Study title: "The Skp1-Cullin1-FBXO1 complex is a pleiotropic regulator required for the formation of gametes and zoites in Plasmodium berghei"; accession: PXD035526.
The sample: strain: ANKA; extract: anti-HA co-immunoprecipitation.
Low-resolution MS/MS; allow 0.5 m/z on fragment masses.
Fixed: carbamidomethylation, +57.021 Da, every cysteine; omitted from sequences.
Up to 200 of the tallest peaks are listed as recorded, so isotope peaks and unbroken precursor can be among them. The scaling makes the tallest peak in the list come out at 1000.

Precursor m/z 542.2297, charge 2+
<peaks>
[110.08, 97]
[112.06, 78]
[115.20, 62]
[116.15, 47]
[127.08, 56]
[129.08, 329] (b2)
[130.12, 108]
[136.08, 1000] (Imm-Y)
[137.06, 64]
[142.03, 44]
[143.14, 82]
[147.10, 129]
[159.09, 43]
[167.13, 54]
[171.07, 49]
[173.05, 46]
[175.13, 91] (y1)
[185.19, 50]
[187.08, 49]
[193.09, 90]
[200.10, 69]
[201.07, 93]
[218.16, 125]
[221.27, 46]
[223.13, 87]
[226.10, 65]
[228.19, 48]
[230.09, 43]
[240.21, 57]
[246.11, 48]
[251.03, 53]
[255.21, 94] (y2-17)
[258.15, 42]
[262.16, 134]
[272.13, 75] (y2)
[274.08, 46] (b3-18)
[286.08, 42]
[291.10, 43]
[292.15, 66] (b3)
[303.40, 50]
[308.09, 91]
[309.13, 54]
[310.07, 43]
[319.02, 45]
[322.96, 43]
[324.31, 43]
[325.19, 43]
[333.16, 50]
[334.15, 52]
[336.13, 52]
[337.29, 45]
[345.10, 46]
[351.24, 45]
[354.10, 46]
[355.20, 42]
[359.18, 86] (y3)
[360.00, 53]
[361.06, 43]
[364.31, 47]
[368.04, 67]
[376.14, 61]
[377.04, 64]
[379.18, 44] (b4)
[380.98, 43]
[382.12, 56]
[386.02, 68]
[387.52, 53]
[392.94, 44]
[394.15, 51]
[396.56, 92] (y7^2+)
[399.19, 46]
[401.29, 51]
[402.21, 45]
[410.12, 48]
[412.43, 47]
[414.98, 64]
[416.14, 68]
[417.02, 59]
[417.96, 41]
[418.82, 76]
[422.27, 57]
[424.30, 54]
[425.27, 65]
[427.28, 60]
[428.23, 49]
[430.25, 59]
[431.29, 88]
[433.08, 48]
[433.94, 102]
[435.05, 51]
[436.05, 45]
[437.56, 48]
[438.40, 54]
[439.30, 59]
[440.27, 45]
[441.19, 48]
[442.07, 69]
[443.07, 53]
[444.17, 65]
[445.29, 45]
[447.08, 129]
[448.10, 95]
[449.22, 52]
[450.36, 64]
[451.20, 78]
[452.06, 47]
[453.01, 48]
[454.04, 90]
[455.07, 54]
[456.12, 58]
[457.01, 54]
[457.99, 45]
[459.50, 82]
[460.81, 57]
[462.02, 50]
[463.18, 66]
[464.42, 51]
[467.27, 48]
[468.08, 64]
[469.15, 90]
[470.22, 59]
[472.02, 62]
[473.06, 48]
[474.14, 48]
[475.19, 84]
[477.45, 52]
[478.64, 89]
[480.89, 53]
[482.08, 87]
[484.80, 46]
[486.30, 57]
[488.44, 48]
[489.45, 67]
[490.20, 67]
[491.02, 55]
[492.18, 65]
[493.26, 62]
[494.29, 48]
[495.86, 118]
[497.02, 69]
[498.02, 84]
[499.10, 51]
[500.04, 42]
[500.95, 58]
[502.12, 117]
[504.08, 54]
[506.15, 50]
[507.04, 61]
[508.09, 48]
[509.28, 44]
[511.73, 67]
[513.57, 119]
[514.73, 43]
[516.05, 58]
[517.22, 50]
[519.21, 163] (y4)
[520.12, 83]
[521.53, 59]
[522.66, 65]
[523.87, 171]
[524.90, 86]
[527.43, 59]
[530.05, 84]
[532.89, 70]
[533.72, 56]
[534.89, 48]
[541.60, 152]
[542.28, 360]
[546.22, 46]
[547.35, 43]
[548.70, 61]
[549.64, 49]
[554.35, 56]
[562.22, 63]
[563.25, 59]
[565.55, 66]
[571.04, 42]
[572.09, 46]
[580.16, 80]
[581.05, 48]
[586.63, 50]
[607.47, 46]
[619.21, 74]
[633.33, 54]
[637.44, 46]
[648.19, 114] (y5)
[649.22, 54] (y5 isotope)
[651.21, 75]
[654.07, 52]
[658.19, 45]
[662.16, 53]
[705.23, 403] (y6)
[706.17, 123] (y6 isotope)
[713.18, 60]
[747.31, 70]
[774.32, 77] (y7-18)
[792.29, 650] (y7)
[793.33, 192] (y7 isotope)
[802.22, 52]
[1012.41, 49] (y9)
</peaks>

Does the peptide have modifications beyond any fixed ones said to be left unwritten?
No modification to report.

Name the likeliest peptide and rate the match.
AGYSGECSPR
Estimated confidence: 0.99
Not ruled out: n/a

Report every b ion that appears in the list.
b2, b3 and b4.

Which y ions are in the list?
y1, y2, y3, y4, y5, y6, y7 and y9.

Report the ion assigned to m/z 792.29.
m/z: 792.29 | Ion: y7 | Description: the last 7 residues (SGECSPR), charge 1+